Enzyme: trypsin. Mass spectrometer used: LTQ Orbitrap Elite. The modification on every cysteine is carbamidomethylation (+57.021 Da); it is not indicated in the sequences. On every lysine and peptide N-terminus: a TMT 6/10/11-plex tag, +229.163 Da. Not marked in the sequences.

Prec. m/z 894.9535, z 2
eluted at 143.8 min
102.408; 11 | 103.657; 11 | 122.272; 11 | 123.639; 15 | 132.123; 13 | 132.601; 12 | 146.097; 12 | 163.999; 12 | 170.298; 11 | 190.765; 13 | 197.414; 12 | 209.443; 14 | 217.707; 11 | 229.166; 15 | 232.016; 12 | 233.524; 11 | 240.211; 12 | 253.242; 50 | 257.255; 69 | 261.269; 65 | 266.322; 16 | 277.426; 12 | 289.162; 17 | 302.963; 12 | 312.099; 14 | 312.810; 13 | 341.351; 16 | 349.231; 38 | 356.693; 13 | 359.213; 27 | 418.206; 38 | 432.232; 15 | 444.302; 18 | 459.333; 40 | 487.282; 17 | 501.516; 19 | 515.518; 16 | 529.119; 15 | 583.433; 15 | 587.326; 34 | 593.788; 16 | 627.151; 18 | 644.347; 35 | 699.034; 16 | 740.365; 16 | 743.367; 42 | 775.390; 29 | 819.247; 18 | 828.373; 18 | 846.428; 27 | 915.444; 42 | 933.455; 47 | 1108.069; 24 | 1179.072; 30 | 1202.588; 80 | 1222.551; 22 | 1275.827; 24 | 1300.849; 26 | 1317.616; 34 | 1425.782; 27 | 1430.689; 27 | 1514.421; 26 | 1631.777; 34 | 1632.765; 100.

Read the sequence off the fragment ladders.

Given a precursor m/z of 894.9535 and a charge of 2+, the neutral mass equals 1787.892 Da.

y-ion ladder, read starting at the C-terminus, from H2O plus a proton (19.018):
y2 289.162: +270.144 = maybe N + R; order not shown
y3 418.206: +129.044 = E
y? 743.367: +325.161 = unidentified residues
y? 1202.588: +459.221 = unidentified residues
y? 1317.616: +115.028 = D
y? 1430.689: +113.073 = L/I
Final y -> MH+: 358.21 = E with the terminal +229.16

We read the b series from the N-terminus, starting from a proton (1.007):
b1 359.213: +358.206 = E with the terminal +229.16
b3 587.326: +228.113 = maybe D + L/I, or E + V, or M + P; order not shown
b4 644.347: +57.021 = G
b5 775.390: +131.043 = M
b6 846.428: +71.038 = A
b7 933.455: +87.027 = S

Joining the ladders at b 933.455 and y 743.367: 113.08 = L/I

Together the steps give ELDGMASL(325.161 Da)E(270.144 Da), with each open stretch written as its mass. Mass does not tell L from I, so L stands for either.

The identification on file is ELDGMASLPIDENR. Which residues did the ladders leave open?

325.161 Da is PID, whose residues add up to 325.164.
270.144 Da is NR, whose residues add up to 270.144.
Calculated mass 1787.893 Da; observed 1787.892 Da.

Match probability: 99%
Peak labels: y2 (289.162), b1 (359.213), y3 (418.206), a2 (444.302), b3 (587.326), b4 (644.347), y6 (743.367), b5 (775.390), b6 (846.428), b7-H2O (915.444), b7 (933.455), y11 (1202.588), y12 (1317.616), y13 (1430.689)